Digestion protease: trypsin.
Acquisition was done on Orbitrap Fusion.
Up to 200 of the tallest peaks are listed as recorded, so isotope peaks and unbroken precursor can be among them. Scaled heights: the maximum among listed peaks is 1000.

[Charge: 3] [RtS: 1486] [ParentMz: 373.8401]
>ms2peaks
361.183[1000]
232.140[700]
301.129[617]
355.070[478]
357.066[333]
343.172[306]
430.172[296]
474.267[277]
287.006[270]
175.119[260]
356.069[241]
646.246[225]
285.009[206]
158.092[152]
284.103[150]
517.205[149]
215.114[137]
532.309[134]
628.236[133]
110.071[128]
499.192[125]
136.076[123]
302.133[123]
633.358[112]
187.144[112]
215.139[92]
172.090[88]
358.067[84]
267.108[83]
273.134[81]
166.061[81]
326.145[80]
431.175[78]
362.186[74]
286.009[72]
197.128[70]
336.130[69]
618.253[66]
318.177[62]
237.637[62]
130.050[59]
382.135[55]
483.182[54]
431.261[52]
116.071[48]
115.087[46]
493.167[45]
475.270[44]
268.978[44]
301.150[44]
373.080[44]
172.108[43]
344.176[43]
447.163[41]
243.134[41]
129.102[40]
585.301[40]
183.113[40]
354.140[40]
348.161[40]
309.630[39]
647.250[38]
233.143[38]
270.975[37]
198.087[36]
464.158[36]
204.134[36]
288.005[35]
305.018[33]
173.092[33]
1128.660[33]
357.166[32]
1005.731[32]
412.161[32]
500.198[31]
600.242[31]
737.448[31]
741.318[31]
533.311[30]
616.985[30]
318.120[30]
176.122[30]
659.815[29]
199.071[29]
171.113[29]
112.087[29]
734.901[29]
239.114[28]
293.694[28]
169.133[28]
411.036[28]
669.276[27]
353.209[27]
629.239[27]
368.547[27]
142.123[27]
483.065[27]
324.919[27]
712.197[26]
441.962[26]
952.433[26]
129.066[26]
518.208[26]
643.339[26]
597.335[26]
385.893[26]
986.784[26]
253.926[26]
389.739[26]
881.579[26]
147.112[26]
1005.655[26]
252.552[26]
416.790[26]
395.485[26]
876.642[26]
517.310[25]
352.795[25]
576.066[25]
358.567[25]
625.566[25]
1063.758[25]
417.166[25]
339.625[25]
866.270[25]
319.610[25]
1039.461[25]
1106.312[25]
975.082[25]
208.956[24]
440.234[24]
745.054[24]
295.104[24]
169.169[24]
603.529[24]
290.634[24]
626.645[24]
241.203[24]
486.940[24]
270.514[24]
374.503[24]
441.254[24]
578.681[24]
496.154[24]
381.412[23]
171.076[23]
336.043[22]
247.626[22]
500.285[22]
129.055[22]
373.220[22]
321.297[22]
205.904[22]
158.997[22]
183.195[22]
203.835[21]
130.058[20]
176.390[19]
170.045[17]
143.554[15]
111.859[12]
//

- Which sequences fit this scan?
  YHESELEGR
Assignment confidence: secure

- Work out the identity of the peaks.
  Imm-H	110.071
Imm-R-NH3	112.087
Imm-Y	136.076
y1-NH3	158.092
y3-H2O²⁺	172.090
y1	175.119
y1 M+1	176.122
y2-NH3	215.114
y2	232.140
y2 M+1	233.143
y4²⁺	237.637
internal HE-CO	239.114
internal EL	243.134
internal HE	267.108
a2	273.134
b2	301.129
b2 M+1	302.133
internal HES-H2O	336.130
y3-H2O	343.172
y3-H2O M+1	344.176
internal HES	354.140
y3	361.183
y3 M+1	362.186
b3-H2O	412.161
b3	430.172
b3 M+1	431.175
y4	474.267
y4 M+1	475.270
internal HESE	483.182
b4-H2O	499.192
b4-H2O M+1	500.198
b4	517.205
b4 M+1	518.208
y5-H2O	585.301
a5	618.253
b5-H2O	628.236
b5-H2O M+1	629.239
b5	646.246
b5 M+1	647.250
b6-H2O	741.318
Looks chimeric with: LTTLNGK, charge 2, m/z 373.72; its peaks: y1 147.112, y2 204.134, b2 215.139, y3 318.177, y4 431.261, y5 532.309, y6 633.358